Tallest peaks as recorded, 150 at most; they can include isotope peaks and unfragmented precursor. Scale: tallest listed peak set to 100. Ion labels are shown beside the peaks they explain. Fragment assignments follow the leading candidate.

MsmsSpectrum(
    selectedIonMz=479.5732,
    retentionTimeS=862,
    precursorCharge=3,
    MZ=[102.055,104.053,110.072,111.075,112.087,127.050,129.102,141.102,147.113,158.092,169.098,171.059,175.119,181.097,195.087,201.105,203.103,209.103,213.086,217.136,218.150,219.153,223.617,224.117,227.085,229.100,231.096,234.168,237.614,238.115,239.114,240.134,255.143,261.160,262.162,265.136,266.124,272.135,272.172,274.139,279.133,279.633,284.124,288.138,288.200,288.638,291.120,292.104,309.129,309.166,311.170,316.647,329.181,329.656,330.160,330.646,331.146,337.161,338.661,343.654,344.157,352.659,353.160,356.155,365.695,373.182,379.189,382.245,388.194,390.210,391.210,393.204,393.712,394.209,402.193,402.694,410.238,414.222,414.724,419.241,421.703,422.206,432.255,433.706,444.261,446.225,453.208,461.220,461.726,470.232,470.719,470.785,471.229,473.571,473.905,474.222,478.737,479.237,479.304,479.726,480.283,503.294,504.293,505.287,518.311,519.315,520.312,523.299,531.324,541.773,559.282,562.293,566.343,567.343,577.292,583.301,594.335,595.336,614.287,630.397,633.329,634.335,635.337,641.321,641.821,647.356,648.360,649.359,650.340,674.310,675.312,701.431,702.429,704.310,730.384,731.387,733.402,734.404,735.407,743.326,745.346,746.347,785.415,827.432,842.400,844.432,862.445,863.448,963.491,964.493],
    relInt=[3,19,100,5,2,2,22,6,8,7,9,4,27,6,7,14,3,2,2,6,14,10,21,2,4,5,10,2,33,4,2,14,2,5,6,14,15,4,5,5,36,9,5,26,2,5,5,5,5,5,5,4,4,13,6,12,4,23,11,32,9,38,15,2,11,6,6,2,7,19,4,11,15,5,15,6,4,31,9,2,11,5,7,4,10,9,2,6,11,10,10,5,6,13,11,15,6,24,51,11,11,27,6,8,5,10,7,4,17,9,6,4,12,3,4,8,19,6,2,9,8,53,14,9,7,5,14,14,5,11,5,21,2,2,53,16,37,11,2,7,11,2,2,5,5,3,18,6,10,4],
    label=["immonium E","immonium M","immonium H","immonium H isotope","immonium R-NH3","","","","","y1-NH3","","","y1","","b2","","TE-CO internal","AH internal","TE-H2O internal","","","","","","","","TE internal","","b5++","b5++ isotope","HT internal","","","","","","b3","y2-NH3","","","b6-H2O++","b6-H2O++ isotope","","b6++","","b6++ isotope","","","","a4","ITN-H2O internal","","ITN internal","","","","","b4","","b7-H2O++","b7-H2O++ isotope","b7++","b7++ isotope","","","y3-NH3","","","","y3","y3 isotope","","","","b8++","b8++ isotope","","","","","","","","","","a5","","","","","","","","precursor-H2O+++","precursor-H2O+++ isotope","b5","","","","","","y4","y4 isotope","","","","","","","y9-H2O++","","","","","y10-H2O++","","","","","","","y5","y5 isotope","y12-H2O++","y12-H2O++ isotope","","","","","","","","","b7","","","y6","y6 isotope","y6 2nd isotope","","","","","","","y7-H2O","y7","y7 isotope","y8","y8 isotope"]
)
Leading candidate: HGAAHTEVMITNR
P(correct): 99%
Other candidates: none found
PTMs: none
Monoisotopic mass: 1435.6990 Da
Precursor mass error: -0.9 ppm
Explained intensity: 47%
Cleavages seen: 10 of 12
Source protein: ATP-grasp domain-containing protein (FRAAL4655, Q0RGT9)
Residues: 257-269
Neutral mass: 1435.698 Da
Order not shown by the fragments: H1-G2, T11-N12
Probably mixed in: RPAPTAPADDTAPR, 3+, precursor 479.25. Ions: 272.172 is y2, 523.299 is b5, 559.282 is y5, 594.335 is b6, 674.310 is y6, 745.346 is y7, 842.400 is y8

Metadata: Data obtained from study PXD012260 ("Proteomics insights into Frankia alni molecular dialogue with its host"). The sample was obtained from Frankia alni ACN14a. Recorded for this sample: strain: ACN14a. Cleaved with trypsin. Instrument | Q Exactive.